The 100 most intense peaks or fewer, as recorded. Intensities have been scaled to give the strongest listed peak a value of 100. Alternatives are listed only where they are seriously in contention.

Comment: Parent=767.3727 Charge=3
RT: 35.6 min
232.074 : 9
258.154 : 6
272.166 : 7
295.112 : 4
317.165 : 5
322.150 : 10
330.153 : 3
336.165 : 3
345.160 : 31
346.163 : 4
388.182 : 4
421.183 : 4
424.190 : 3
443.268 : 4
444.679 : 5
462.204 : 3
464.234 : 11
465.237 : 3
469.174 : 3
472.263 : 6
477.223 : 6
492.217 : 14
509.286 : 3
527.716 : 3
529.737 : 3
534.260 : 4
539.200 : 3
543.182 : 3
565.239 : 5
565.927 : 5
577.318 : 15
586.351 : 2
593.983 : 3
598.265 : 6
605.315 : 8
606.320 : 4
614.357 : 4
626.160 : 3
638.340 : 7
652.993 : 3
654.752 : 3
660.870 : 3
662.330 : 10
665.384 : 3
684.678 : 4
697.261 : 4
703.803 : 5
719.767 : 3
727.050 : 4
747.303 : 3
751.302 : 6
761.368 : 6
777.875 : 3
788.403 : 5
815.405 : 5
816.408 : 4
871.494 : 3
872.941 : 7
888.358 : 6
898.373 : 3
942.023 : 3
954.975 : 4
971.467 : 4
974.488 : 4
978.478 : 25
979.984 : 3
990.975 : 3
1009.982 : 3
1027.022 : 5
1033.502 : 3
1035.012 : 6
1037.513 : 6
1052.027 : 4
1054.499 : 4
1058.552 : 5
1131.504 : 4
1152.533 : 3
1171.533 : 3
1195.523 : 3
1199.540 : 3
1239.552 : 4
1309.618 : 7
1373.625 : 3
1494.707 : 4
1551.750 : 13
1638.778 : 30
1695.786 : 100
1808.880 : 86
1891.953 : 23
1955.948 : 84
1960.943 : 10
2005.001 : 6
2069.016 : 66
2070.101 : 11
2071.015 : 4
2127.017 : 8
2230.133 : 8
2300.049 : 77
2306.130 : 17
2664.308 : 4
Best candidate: AC[+57.0215]LFLGSGSVIHGLHGEQDM[+15.9949]R
Posterior probability: 99%
Not ruled out: -
Precursor mass error: +5.4 ppm; Backbone bonds with an ion: 13 of 20; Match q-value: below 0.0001; Stretches of unproven order: A1-C2, S9-I11, G13-L14, G16-E17, Q18-D19, M20-R21
Identified fragments: 232.07: b2 | 258.15: y2-CH4SO | 317.17: a3 | 322.15: y2 | 345.16: b3 | 346.16: b3 iso1 | 444.68: y7++ | 492.22: y8-H2O++ | 529.74: y9++ | 565.24: y4 | 577.32: a5 | 598.27: y10++ | 605.32: b5 | 606.32: b5 iso1 | 662.33: b6 | 751.30: y6 | 761.37: parent-H2O+++ | 888.36: y7 | 978.48: y18++ | 1035.01: y19++ | 1054.50: b20-H2O++ | 1195.52: y10 | 1494.71: y13 | 1551.75: y14 | 1638.78: y15 | 1695.79: y16 | 1808.88: y17 | 1955.95: y18 | 1960.94: b19-H2O | 2069.02: y19

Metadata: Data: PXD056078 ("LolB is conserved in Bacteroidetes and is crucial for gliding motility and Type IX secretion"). The sample under study is from Flavobacterium johnsoniae. The digest was prepared with trypsin. The experiment used timsTOF Pro as its mass spectrometer.